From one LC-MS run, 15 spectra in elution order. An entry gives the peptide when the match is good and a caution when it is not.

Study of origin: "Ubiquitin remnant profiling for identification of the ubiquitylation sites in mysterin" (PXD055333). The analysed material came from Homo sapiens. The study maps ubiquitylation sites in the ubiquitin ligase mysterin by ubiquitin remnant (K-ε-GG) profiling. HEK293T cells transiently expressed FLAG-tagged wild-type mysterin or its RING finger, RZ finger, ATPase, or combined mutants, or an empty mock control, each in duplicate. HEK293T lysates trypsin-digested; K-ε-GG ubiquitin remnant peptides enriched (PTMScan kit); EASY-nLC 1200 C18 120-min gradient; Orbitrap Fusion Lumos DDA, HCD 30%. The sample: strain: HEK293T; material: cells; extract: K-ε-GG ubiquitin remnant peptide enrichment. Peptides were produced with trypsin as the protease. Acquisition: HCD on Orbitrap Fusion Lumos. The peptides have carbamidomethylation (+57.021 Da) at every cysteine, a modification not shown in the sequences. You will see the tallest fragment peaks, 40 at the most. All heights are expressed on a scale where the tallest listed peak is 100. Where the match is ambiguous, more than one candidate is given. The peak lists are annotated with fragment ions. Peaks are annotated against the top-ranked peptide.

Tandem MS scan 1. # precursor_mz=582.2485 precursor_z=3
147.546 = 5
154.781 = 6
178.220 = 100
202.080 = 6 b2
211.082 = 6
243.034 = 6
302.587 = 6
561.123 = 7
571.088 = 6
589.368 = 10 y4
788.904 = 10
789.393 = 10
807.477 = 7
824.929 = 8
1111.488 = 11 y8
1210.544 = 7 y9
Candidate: NSMDSVDSCCSLK[GG]K (prob. 85%)
Modified residues: a diglycine remnant of ubiquitin on K13 | Monoisotopic mass: 1743.7226 Da | Observed mass: 1743.724 Da

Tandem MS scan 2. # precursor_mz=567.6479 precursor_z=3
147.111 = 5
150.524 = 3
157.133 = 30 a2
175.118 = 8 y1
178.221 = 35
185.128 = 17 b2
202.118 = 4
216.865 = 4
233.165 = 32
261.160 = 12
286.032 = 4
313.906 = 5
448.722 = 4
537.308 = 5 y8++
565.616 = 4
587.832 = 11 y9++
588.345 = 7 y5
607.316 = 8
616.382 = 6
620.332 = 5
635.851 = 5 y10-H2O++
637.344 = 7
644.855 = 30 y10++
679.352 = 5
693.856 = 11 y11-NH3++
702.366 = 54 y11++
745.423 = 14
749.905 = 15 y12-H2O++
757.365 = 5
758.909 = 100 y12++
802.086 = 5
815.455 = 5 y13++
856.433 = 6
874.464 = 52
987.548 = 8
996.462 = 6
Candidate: ALLDNTK[GG]DKNTVVR (prob. 55%) / ALLDNTKDK[GG]NTVVR (prob. 45%)
Observed mass: 1699.922 Da

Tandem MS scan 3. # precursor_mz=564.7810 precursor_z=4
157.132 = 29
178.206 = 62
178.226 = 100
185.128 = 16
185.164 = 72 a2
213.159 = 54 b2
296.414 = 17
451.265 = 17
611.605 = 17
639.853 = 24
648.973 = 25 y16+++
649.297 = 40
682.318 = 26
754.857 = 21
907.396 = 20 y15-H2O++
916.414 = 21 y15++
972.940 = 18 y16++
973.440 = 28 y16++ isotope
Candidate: VLVLEQHTK[GG]AGGCCHTFGK (prob. 45%) / VLVLEQHTKAGGCCHTFGK[GG] (prob. 15%)
Observed mass: 2255.095 Da

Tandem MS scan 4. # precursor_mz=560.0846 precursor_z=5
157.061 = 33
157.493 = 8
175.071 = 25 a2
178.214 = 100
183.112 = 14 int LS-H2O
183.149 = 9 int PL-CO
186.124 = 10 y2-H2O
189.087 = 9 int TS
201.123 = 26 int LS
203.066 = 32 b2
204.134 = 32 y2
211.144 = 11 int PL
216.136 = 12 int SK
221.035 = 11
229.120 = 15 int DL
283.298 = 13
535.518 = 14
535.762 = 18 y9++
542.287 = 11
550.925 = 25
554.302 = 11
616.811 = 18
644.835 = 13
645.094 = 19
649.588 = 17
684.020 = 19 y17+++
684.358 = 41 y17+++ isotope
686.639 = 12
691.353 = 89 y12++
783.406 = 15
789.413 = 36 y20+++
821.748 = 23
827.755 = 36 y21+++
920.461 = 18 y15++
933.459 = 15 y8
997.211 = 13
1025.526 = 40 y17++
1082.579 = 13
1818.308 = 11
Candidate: SDLDTSKPLSEK[GG]PITHKVEEEDGK (prob. 90%)
Modified residues: a diglycine remnant of ubiquitin on K12 | Monoisotopic mass: 2795.3825 Da | Observed mass: 2795.387 Da

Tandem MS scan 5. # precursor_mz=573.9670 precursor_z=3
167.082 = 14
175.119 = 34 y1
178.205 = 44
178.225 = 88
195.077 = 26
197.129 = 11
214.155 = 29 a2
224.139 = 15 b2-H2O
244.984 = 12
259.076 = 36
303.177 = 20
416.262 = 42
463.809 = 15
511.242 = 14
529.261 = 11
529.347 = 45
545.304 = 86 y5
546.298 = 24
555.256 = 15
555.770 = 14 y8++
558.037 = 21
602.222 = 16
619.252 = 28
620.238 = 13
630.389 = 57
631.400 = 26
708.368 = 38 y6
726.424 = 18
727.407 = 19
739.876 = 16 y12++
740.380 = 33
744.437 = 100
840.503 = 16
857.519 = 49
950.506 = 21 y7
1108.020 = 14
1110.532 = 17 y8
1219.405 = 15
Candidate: QLPSLACK[GG]YPVSSR (prob. 90%)
Modified residues: a diglycine remnant of ubiquitin on K8 | Monoisotopic mass: 1718.8774 Da | Observed mass: 1718.879 Da

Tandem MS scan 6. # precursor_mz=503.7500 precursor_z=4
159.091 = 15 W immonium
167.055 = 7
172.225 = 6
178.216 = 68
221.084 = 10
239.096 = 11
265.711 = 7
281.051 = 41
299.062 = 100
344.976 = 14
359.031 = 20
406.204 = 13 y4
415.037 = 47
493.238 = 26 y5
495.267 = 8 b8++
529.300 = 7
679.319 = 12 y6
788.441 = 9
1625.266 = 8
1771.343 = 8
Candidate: DGHLNK[GG]PICIAWSSSGR (prob. 90%)
Modified residues: a diglycine remnant of ubiquitin on K6 | Monoisotopic mass: 2010.9694 Da | Observed mass: 2010.971 Da

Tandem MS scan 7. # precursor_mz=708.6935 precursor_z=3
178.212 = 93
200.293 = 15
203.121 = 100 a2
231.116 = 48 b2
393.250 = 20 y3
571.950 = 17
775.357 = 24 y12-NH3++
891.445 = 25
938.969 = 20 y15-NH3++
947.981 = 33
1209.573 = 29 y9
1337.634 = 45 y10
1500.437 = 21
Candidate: MVLTLTQQNDESK[GG]EFVK (prob. 90%)
Modified residues: a diglycine remnant of ubiquitin on K13 | Monoisotopic mass: 2123.0569 Da | Observed mass: 2123.059 Da

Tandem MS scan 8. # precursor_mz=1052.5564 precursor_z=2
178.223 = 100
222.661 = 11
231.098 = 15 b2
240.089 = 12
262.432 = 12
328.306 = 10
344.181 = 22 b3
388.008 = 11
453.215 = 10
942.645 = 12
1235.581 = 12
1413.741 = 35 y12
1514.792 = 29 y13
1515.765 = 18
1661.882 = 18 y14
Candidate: TEIVFTGEK[GG]EQLAQAVAR (prob. 90%)
Modified residues: a diglycine remnant of ubiquitin on K9 | Monoisotopic mass: 2103.0960 Da | Observed mass: 2103.098 Da

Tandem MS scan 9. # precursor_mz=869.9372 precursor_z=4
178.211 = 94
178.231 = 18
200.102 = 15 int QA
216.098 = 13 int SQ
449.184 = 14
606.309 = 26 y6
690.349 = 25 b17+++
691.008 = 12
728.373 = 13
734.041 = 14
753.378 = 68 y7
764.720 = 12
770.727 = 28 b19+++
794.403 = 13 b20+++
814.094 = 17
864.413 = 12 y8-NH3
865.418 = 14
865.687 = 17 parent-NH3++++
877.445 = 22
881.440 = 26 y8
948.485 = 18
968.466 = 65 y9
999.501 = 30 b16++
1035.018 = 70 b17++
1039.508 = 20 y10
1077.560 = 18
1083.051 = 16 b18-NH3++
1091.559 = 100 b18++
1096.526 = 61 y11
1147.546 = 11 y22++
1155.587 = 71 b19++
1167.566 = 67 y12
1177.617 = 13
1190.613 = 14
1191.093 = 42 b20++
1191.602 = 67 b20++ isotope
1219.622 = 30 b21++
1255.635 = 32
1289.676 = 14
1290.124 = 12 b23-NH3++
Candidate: VLERDQK[GG]LSELDDRADALQAGASQFETSAAK (prob. 90%)
Modified residues: a diglycine remnant of ubiquitin on K7 | Monoisotopic mass: 3475.7179 Da | Observed mass: 3475.720 Da

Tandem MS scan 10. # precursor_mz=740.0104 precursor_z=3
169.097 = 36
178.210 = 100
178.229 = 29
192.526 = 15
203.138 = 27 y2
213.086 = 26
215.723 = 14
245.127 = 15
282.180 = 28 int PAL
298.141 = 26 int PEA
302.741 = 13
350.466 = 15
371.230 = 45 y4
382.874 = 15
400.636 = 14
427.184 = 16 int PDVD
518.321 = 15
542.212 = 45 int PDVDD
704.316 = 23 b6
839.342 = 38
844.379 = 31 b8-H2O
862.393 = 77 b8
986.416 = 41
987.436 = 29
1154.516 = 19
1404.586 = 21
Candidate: TDK[GG]SSASAPDVDDPEAFPALA (prob. 60%)
Observed mass: 2217.009 Da

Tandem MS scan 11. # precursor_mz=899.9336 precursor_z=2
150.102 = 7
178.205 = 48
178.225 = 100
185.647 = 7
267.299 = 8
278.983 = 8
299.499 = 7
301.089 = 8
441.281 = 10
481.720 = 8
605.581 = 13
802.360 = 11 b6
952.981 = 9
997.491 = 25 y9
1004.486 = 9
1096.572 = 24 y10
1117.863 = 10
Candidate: [Gln->pyro-Glu]-QDFSK[GG]VVPPLDEDGR (prob. 60%)
Observed mass: 1797.853 Da

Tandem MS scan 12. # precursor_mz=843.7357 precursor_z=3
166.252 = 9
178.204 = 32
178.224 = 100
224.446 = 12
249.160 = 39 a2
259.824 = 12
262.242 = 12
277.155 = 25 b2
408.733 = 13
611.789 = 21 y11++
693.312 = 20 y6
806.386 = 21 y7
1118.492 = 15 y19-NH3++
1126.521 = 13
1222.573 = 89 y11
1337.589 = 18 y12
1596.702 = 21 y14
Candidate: YIETLAK[GG]QMDPGDFINSSETR (prob. 90%)
Modified residues: a diglycine remnant of ubiquitin on K7 | Monoisotopic mass: 2528.1853 Da | Observed mass: 2528.185 Da

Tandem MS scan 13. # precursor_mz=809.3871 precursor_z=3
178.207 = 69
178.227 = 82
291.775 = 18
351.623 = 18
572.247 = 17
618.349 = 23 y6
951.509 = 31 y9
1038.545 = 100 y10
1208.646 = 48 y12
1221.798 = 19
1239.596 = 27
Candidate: EGHVK[GG]MCDFGISGYLVDSVAK (prob. 60%)
Observed mass: 2425.139 Da

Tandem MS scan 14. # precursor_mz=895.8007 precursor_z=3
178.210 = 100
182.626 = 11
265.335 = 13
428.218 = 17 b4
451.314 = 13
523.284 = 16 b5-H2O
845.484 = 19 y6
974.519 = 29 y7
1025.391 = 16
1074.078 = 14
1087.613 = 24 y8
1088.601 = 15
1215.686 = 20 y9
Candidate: EALNLAQMQEQTLQLEQQSK[GG]LK (prob. 60%)
Observed mass: 2684.380 Da

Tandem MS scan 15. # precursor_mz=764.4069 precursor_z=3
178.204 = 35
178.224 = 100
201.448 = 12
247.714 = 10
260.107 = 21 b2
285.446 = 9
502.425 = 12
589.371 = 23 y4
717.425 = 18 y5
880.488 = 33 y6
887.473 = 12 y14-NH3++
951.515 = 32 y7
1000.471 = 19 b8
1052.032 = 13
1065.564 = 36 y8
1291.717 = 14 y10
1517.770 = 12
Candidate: MQLQQELELLNAYQSK[GG]IK (prob. 90%)
Modified residues: a diglycine remnant of ubiquitin on K16 | Monoisotopic mass: 2290.1991 Da | Observed mass: 2290.199 Da